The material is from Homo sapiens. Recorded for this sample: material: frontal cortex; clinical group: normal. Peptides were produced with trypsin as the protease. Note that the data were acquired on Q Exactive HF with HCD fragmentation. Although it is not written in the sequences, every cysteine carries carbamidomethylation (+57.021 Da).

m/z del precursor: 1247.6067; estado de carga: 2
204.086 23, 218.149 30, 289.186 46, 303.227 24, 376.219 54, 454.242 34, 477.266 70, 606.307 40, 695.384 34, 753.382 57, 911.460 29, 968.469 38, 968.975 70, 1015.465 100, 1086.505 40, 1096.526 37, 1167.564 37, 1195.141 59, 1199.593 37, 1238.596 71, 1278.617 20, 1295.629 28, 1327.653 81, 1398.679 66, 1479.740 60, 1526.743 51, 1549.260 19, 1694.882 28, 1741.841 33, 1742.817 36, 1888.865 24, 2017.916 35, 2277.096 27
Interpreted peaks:
1015.465 → b9
1327.653 → b12
1238.596 → precursor-18^2
477.266 → y5
968.975 → y19^2
1398.679 → b13
1479.740 → y15
753.382 → y7
376.219 → y4
1526.743 → b15
289.186 → y3
1086.505 → b10
606.307 → y6
968.469 → y9
1096.526 → y11
1167.564 → y12
1199.593 → b11
2017.916 → b19
1741.841 → b17
218.149 → y2
911.460 → y18^2
1295.629 → y13
2277.096 → b22
1278.617 → y13-17
Hits:
1. LSELDDRADALQAGASQFETSAAK: 0.99
Modifications: none; Formula: C104H168N30O41; Calculated mass: 2493.1983 Da; Error: +0.2 ppm; Bond coverage: 14 of 23; Observed mass: 2493.199 Da